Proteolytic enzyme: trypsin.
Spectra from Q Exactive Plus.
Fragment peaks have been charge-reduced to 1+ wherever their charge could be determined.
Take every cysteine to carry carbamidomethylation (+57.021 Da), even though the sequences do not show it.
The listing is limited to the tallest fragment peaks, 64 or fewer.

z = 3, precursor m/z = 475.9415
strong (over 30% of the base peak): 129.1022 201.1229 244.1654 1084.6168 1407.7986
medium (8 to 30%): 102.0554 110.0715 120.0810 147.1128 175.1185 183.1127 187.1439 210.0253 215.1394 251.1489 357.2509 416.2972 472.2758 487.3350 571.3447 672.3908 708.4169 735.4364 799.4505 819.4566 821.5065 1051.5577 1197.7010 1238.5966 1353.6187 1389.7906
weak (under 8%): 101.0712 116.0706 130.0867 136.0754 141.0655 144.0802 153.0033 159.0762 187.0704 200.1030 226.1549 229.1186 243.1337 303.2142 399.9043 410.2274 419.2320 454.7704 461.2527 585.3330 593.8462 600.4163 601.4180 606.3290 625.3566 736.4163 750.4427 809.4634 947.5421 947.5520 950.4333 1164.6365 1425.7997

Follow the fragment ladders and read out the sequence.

The precursor sits at m/z 475.9415 with charge 3+, so the neutral mass is 1424.803 Da.

Series: y; read from: C-terminus; start: water plus a proton (19.018):
y1 147.1128: +128.0950 = K
y2 244.1654: +97.0526 = P
y3 357.2509: +113.0855 = L/I
y4 472.2758: +115.0249 = D
y5 571.3447: +99.0689 = V
y6 672.3908: +101.0461 = T
y7 819.4566: +147.0658 = F
y8 947.5520: +128.0954 = K
y9 1084.6168: +137.0648 = H
y10 1197.7010: +113.0842 = L/I
Last y -> MH+ (whole peptide): 228.11 = maybe D + L/I, or E + V, or M + P; order not shown

Reading, N- to C-terminus: [228.11 Da]LHKFTVDLPK (unresolved stretches are given as masses). Any L could be I.

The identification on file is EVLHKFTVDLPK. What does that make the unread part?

Gap 228.11 -> EV (228.111)
The peptide's calculated mass is 1424.803 Da.

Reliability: 0.99
Peak annotations:
102.0554,a1
110.0715,immonium H
120.0810,immonium F
129.1022,y1-18
130.0867,y1-17
147.1128,y1
201.1229,a2
226.1549,y2-18
229.1186,b2
244.1654,y2
357.2509,y3
399.9043,y10(3+)
410.2274,y7(2+)
419.2320,b7-18(2+)
461.2527,b4-18
472.2758,y4
571.3447,y5
672.3908,y6
736.4163,b6-18
819.4566,y7
947.5520,y8
1051.5577,b9-18
1084.6168,y9
1164.6365,b10-18
1197.7010,y10
1425.7997,prec